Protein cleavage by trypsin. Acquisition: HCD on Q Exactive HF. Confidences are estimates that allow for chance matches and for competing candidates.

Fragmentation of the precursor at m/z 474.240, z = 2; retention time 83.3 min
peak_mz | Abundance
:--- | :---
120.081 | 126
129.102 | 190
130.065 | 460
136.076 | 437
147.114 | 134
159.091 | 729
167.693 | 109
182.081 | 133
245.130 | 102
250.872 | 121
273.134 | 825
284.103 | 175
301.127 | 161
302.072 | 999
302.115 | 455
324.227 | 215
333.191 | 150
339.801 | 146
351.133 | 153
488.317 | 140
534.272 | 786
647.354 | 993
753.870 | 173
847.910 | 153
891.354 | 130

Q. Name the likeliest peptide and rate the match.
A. NWLSNWK
Certainty: 95%
Other possibilities: none

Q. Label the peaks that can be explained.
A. 647.35 -> y5, 273.13 -> a2, 534.27 -> y4, 159.09 -> immonium W, 129.10 -> y1-H2O, 284.10 -> b2-NH3, 301.13 -> b2, 333.19 -> y2, 147.11 -> y1

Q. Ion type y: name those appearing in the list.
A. y1, y2, y4 and y5.

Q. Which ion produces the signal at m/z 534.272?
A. The ion observed at m/z 534.272 is y4. It represents the last 4 residues (SNWK), charge 1+.